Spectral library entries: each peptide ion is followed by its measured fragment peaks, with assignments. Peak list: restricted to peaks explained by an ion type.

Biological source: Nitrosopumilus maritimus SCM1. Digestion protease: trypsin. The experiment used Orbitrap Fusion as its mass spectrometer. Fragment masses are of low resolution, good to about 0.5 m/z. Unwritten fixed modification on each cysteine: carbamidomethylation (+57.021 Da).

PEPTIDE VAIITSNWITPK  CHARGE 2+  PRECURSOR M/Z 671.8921
143.1 13 a2
147.1 15 y1
171.1 36 b2
227.2 16 y2-NH3
244.2 28 y2
284.2 39 b3
345.2 49 y3
845.5 28 y7
946.5 100 y8
947.6 44 y8 isotope
1059.6 51 y9
1060.7 29 y9 isotope
1172.7 15 y10
P(correct): 99%

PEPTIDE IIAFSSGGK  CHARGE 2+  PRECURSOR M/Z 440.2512
120.1 21 imm(F)
129.1 27 y1-H2O
147.2 16 y1
187.1 9 y2-NH3
199.2 74 a2
204.2 12 y2
227.2 21 b2
261.2 15 y3
348.2 14 y4
435.3 24 y5
582.3 18 y6
653.4 100 y7
654.4 36 y7 isotope
766.4 18 y8
767.4 11 y8 isotope
P(correct): 99%